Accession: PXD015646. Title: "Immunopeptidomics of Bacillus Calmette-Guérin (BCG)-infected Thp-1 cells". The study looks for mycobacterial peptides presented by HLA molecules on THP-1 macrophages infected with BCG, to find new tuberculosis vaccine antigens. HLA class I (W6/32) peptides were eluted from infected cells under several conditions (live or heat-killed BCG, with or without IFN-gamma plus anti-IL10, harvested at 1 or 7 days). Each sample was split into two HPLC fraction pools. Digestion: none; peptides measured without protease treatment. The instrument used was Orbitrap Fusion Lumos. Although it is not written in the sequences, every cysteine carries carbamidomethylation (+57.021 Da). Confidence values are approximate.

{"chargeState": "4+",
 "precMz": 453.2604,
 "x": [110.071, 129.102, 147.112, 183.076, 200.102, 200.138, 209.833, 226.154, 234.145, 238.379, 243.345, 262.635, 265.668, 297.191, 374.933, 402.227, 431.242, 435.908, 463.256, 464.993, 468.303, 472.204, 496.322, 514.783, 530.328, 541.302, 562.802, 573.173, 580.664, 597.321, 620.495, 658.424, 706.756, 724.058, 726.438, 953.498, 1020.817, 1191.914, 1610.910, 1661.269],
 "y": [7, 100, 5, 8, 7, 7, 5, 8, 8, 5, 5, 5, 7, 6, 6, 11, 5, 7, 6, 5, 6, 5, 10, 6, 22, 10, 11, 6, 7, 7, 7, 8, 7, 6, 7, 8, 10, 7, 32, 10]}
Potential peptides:
  AQGQRKFQAHKPAKSK [very likely, 90%]
PTMs: none; Theoretical neutral mass: 1809.0122 Da; Intensity explained: 52%; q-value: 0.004; Protein: Leydig cell tumor 10 kDa protein homolog (C19orf53, Q9UNZ5); Residues: 2-17; Precursor neutral mass: 1809.012 Da; Residues whose order the peaks leave open: A1-Q2, G3-H10, P12-K14
Marked peaks: 110.071 is immonium H, 129.102 is y1-H2O, 147.112 is y1, 183.076 is b2-NH3, 200.102 is b2, 234.145 is y2, 262.635 is b5-NH3²⁺, 265.668 is y5²⁺, 297.191 is int. KPA, 530.328 is y5, 658.424 is y6, 1610.910 is y14